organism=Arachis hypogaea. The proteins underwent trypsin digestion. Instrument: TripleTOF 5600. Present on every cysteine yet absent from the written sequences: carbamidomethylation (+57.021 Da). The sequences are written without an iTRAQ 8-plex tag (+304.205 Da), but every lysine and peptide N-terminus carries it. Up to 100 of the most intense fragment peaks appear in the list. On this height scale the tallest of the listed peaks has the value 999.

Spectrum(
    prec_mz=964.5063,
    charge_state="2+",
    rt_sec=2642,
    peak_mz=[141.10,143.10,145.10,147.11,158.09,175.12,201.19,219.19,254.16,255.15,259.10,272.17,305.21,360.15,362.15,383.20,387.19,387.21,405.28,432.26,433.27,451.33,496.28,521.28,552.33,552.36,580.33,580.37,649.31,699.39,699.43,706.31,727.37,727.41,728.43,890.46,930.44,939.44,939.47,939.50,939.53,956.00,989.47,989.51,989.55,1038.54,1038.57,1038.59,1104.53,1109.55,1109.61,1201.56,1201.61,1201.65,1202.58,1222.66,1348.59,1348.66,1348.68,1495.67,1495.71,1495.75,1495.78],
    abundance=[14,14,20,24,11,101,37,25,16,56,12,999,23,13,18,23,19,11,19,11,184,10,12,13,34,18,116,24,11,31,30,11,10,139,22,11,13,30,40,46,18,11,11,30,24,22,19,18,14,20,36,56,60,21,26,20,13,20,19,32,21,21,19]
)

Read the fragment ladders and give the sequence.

Precursor: m/z 964.5063; charge: 2+; neutral mass: 1926.998 Da.

The y-ion series, read from the C-terminus, with a start of 19.018 (water plus a proton):
y1 175.12: +156.10 = R
y2 272.17: +97.05 = P
y3 387.19: +115.02 = D
y ion 706.31: +319.12 = a stretch of undetermined residues
y ion 989.51: +283.20 = a stretch of undetermined residues
y ion 1104.53: +115.02 = D
y ion 1348.66: +244.13 = a gap that could be F + P, or L/I + M
y ion 1495.71: +147.05 = F
The last y ion falls 432.30 short of MH+, which corresponds to Q with the terminal +304.21

From the N-terminus, the b series, with one proton (1.007) as its origin:
b1 433.27: +432.26 = Q with the terminal +304.21
b2 580.33: +147.06 = F
b3 727.41: +147.08 = F
b5 939.50: +212.09 = a gap that could be D + P
b6 1038.57: +99.07 = V
b7 1109.61: +71.04 = A

The complement of y 1104.53 lies 97.07 from b 727.41: P
The complement of y 706.31 lies 113.09 from b 1109.61: L/I

Reading, N- to C-terminus: QFFPDVAL[319.12 Da]DPR (unresolved stretches are given as masses). Mass does not tell L from I, so L stands for either.

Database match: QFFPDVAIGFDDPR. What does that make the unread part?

319.12: GFD, 319.117 by calculation
The peptide's calculated mass is 1926.978 Da.

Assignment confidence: near certain, 99%
Peak labels:
| m/z | ion |
|---|---|
| 158.09 | y1-NH3+ |
| 175.12 | y1+ |
| 254.16 | y2-H2O+ |
| 255.15 | y2-NH3+ |
| 272.17 | y2+ |
| 383.20 | int PDVA |
| 387.19 | y3+ |
| 405.28 | a1+ |
| 433.27 | b1+ |
| 496.28 | int PDVAI |
| 580.33 | b2+ |
| 699.43 | a3+ |
| 706.31 | y6+ |
| 727.41 | b3+ |
| 939.50 | b5+ |
| 956.00 | precursor-NH3++ |
| 989.51 | y9+ |
| 1038.57 | b6+ |
| 1104.53 | y10+ |
| 1109.61 | b7+ |
| 1201.61 | y11+ |
| 1222.66 | b8+ |
| 1348.66 | y12+ |
| 1495.71 | y13+ |